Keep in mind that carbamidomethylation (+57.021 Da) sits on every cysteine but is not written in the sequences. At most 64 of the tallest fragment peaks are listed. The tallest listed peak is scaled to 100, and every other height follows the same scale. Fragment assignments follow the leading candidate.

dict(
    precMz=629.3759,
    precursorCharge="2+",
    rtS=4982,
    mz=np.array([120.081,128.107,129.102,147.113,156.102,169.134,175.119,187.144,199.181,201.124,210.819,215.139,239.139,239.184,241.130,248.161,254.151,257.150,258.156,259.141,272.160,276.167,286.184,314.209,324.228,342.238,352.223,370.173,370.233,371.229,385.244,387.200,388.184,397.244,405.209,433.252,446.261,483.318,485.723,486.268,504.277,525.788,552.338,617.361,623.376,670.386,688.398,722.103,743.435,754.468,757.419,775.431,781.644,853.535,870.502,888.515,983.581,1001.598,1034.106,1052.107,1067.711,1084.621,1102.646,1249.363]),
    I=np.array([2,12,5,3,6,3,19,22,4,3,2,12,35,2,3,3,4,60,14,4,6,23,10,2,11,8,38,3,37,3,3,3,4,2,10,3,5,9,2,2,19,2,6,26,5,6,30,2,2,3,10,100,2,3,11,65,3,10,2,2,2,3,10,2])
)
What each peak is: 175.119 y1 +R | 276.167 y2 +T | 405.209 y3 +E | 504.277 y4 +V | 617.361 y5 +L | 688.398 y6 +A | 775.431 y7 +S | 888.515 y8 +L | 1001.598 y9 +L | 1102.646 y10 +T | 156.102 b1 +[+42.0106]-I | 257.150 b2 +T | 370.233 b3 +L | 483.318 b4 +L | 754.468 b7 +SAL | 853.535 b8 +V | 258.156 y2-H2O | 259.141 y2-NH3 | 387.200 y3-H2O | 388.184 y3-NH3 | 486.268 y4-H2O | 670.386 y6-H2O | 757.419 y7-H2O | 870.502 y8-H2O | 983.581 y9-H2O | 239.139 b2-H2O | 352.223 b3-H2O | 552.338 b5-H2O | 623.376 b6-H2O | 128.107 a1 | 342.238 a3 | 187.144 int(TL-CO) | 201.124 int(LS) | 215.139 int(TL) | 254.151 int(LSA-H2O) | 272.160 int(LSA) | 314.209 int(LLS) | 371.229 int(SALV) | 385.244 int(LLSA)
Peptide matches:
* [+42.0106]-ITLLSALVETR 99%
Elemental formula: C56H100N14O18; Theoretical neutral mass: 1256.7340 Da; Precursor error: +2.6 ppm; From protein: Alpha-1-antichymotrypsin (SERPINA3, P01011); Protein's organism: Homo sapiens; Neutral mass: 1256.737 Da; Residues whose order the peaks leave open: none

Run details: In terms of species, the sample is from Homo sapiens. Conditions of this sample: clinical group: histologically normal; time: adult; material: urinary bladder; extract: basic reversed-phase peptide fractionation; method: basic reversed-phase fractionation, LTQ Orbitrap Elite; fraction: 12. Cleaved with trypsin. Fragmentation type: HCD.